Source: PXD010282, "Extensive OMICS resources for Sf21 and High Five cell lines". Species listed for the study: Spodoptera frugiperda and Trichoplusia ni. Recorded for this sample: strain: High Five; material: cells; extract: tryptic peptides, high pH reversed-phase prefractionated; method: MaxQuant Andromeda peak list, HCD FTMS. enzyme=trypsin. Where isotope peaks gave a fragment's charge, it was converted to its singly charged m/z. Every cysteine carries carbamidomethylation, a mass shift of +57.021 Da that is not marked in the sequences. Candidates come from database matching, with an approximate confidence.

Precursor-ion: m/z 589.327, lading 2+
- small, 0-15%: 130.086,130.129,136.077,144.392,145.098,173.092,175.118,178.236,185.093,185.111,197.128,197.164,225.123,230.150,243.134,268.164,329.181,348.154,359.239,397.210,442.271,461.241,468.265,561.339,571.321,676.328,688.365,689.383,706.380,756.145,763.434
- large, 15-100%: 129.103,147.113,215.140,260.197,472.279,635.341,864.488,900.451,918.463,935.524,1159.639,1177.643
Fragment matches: [(147.113, "y1"), (260.197, "y2"), (472.279, "y4"), (635.341, "y5"), (763.434, "y6"), (864.488, "y7"), (935.524, "y8"), (468.265, "y8 2+"), (243.134, "b2"), (706.380, "b6"), (918.463, "b8"), (129.103, "y1-H2O"), (130.086, "y1-NH3"), (225.123, "b2-H2O"), (397.210, "b4-H2O"), (688.365, "b6-H2O"), (900.451, "b8-H2O"), (215.140, "a2"), (1177.643, "prec"), (145.098, "int AT-CO"), (173.092, "int AT"), (230.150, "int TK"), (136.077, "imm Y")]
Ranking: {"ELATKYPDIK": "99%"}
Intensity explained: 82%
Bonds covered: 7 of 9
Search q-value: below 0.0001
Protein match: Isocitrate dehydrogenase [NAD] subunit, mitochondrial (LOC113493780, A0A7E5VHB9)
Position in protein: 244-253
Organism: Trichoplusia ni
Observed mass: 1176.639 Da